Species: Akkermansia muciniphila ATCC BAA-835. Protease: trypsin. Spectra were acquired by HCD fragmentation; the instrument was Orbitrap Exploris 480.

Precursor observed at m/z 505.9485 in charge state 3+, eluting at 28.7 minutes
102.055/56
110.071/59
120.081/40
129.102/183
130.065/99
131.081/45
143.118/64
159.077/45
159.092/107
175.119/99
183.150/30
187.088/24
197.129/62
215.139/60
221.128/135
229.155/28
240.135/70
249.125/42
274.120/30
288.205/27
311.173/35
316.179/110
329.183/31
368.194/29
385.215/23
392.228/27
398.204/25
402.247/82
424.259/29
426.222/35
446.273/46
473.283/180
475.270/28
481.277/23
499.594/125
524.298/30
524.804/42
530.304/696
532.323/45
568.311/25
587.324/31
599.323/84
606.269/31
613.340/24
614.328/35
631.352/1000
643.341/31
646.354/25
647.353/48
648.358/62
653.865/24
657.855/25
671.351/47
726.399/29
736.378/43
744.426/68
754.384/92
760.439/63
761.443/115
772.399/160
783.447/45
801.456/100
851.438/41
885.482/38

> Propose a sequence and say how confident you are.
EKALSWGITGANLR - 99%

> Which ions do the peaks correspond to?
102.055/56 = a1
110.071/59 = unassigned
120.081/40 = unassigned
129.102/183 = unassigned
130.065/99 = unassigned
131.081/45 = internal-TG-28
143.118/64 = unassigned
159.077/45 = internal-TG
159.092/107 = immonium W
175.119/99 = y1
183.150/30 = unassigned
187.088/24 = unassigned
197.129/62 = internal-IT-18
215.139/60 = internal-IT
221.128/135 = unassigned
229.155/28 = unassigned
240.135/70 = b2-18
249.125/42 = unassigned
274.120/30 = internal-SW
288.205/27 = y2
311.173/35 = b3-18
316.179/110 = y6^2
329.183/31 = b3
368.194/29 = unassigned
385.215/23 = y3-17
392.228/27 = y8-18^2
398.204/25 = unassigned
402.247/82 = y3
424.259/29 = b4-18
426.222/35 = unassigned
446.273/46 = unassigned
473.283/180 = y4
475.270/28 = unassigned
481.277/23 = unassigned
499.594/125 = unassigned
524.298/30 = unassigned
524.804/42 = unassigned
530.304/696 = y5
532.323/45 = unassigned
568.311/25 = unassigned
587.324/31 = unassigned
599.323/84 = unassigned
606.269/31 = unassigned
613.340/24 = y6-18
614.328/35 = y6-17
631.352/1000 = y6
643.341/31 = unassigned
646.354/25 = unassigned
647.353/48 = unassigned
648.358/62 = unassigned
653.865/24 = unassigned
657.855/25 = unassigned
671.351/47 = unassigned
726.399/29 = unassigned
736.378/43 = unassigned
744.426/68 = unassigned
754.384/92 = b7-18
760.439/63 = unassigned
761.443/115 = unassigned
772.399/160 = b7
783.447/45 = y8-18
801.456/100 = y8
851.438/41 = unassigned
885.482/38 = b8